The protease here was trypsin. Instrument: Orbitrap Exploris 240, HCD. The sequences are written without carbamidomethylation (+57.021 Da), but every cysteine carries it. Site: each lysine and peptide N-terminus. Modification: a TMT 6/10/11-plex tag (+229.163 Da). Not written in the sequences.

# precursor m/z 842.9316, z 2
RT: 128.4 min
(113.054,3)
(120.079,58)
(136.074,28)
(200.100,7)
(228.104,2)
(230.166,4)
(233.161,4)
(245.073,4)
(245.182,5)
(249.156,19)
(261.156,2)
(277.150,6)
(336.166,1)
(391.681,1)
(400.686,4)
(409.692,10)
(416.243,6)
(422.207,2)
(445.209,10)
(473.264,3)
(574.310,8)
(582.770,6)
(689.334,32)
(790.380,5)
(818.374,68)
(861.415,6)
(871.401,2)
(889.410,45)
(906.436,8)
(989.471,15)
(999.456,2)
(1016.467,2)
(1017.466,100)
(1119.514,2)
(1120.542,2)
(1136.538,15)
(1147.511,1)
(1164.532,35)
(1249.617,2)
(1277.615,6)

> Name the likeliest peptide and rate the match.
{"WGTDEAQFIYIL": "99%"}

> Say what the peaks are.
b7 (1017.466), b5 (818.374), imm(F) (120.079), b6 (889.410), b8 (1164.532), b4 (689.334), imm(Y) (136.074), int IY-CO (249.156), a7 (989.471), a8 (1136.538), b3 (574.310), int AQ (200.100), a6 (861.415), b9 (1277.615), int IY (277.150), b1 (416.243), y2 (245.182), a5 (790.380), int FI-CO (233.161), intact tag (230.166), int DE (245.073), b2 (473.264), b7-H2O (999.456), a9 (1249.617), b6-H2O (871.401), int FI (261.156), b8-NH3 (1147.511)

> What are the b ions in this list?
b1, b2, b3, b4, b5, b6, b7, b8 and b9.

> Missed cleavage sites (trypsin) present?
The peptide contains none.

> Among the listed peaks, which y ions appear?
y2.

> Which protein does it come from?
Annexin A6 (Anxa6, P14824), residues 192 to 203; the same sequence is also encoded elsewhere (other genes: 1).